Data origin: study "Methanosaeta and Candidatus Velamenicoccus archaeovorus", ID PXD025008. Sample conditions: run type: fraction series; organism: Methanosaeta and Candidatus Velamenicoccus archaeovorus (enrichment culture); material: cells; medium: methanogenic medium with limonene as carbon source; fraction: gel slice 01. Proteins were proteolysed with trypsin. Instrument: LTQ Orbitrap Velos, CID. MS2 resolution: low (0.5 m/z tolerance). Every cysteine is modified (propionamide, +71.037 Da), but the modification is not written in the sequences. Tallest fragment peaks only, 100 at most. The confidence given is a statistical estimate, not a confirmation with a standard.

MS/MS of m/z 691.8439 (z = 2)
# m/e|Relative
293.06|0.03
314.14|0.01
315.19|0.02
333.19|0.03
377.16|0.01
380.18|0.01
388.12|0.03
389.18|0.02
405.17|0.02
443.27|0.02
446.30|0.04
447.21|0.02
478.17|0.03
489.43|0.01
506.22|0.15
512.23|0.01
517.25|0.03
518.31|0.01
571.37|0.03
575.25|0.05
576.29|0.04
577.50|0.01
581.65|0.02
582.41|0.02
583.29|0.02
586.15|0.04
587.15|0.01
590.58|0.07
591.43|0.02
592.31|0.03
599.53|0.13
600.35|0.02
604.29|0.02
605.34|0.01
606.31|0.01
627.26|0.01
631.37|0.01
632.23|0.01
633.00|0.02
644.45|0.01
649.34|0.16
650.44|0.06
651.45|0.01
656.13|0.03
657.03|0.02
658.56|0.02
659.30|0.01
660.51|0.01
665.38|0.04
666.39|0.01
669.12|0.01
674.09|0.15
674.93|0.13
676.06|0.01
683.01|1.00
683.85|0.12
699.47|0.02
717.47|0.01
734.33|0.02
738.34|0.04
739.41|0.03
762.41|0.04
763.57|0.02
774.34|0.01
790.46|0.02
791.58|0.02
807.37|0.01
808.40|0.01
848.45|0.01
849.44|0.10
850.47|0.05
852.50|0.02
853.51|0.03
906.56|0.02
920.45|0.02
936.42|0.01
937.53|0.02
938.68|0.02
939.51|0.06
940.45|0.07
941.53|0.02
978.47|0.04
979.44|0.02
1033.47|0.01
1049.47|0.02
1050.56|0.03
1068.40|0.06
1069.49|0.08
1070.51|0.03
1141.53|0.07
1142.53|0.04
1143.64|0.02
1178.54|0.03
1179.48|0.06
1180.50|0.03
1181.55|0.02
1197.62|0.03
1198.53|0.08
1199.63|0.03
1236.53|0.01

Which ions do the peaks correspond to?
478.17  y4
592.31  y5
649.34  y6
762.41  y7
849.44  y8
1141.53  y10
571.37  y10++
734.33  b6
575.25  y5-NH3
388.12  b3-NH3
517.25  b4-NH3
506.22  a4
683.01  p-H2O++
650.44  y6 13C
763.57  y7 13C
850.47  y8 13C
1142.53  y10 13C

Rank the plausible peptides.
QLYESLGNTTEK
Reliability: 0.99

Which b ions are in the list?
b6.

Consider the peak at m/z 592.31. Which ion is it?
m/z 592.31 = y5; the last 5 residues (NTTEK), charge 1+.

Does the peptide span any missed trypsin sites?
No missed sites.